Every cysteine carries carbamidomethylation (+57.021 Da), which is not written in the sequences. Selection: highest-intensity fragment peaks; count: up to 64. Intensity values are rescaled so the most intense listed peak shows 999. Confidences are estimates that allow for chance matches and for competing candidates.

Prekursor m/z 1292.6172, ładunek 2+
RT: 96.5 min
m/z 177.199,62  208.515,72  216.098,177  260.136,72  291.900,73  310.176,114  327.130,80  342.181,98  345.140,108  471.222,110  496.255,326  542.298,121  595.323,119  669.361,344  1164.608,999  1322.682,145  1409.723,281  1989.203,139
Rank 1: NTEVSLECELSGTPPFEVVWYK - fairly confident
Calculated mass: 2583.2203 Da
Explained intensity: 76%
Bonds covered: 7 of 21
Protein's organism: Mus musculus
Order taken from the database: N1-T2, V4-S11, G12-T13, P14-V18, Y21-K22
Fragment assignments:
216.10: b2
310.18: y2
327.13: b3-H2O
342.18: int PPF
345.14: b3
471.22: int PPFE
496.26: y3
595.32: y4
669.36: int PPFEVV
1164.61: y9
1322.68: y11

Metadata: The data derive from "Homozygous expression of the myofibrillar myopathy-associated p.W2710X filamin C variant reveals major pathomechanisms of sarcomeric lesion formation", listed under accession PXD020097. Sample species: Mus musculus. The study examines homozygous knock-in mice carrying the myofibrillar myopathy-associated filamin C p.W2711X truncation to uncover mechanisms of sarcomeric lesion formation. Type I and type II fibers were laser-microdissected from soleus muscle of homozygous and wild-type mice and compared by label-free spectral-counting proteomics. Laser microdissection of type I and II soleus fiber sarcoplasm; formic acid lysis, reduction/alkylation, tryptic digestion; ~200 ng peptides on UltiMate 3000 nano LC coupled to Q Exactive, label-free DDA; Mascot search, spectral counting. The sample: material: soleus muscle fiber sarcoplasm, laser-microdissected; extract: tryptic digest. Enzyme: trypsin. Analysis was carried out on Q Exactive.